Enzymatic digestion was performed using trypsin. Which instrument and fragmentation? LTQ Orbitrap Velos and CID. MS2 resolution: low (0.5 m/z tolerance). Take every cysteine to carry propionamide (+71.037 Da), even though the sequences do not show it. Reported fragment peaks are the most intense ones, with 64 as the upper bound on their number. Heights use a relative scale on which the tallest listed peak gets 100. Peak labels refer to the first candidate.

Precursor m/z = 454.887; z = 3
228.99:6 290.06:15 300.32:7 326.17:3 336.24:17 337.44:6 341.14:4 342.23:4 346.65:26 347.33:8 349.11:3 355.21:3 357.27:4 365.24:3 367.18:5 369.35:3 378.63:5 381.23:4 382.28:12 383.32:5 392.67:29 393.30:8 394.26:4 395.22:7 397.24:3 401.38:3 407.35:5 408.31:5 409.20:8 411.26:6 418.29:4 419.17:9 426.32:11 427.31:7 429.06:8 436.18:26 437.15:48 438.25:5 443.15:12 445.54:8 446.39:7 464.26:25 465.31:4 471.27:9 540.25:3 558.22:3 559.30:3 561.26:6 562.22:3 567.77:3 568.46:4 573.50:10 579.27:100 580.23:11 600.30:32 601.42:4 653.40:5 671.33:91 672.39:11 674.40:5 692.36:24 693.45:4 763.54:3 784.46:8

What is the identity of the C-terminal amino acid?
Lysine, K.

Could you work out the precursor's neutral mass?
Subtract 1.00728 from the m/z and multiply the result by 3: 1361.639 Da.

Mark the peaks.
y4 = 464.26, y5 +D = 579.27, y5++ = 290.06, y6 +L = 692.36, y6++ = 346.65, y7++ +A = 382.28, y10++ +LEE = 567.77, b3 +LDL = 342.23, b4 +E = 471.27, b5 +E = 600.30, b6 +A = 671.33, b6++ = 336.24, b7 +L = 784.46, b7++ = 392.67, y5-H2O = 561.26, y4 isotope = 465.31, y5 isotope = 580.23, b5 isotope = 601.42, b6 isotope = 672.39, y6 isotope = 693.45

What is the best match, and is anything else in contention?
LDLEEALDGMEK
ID confidence: 99%

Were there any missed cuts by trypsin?
Missed cleavages: none.

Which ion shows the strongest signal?
m/z: 579.27 | Ion: y5 | Description: the last 5 residues (DGMEK), charge 1+

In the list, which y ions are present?
y4, y5, y6, y7 and y10.

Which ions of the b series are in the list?
b3, b4, b5, b6 and b7.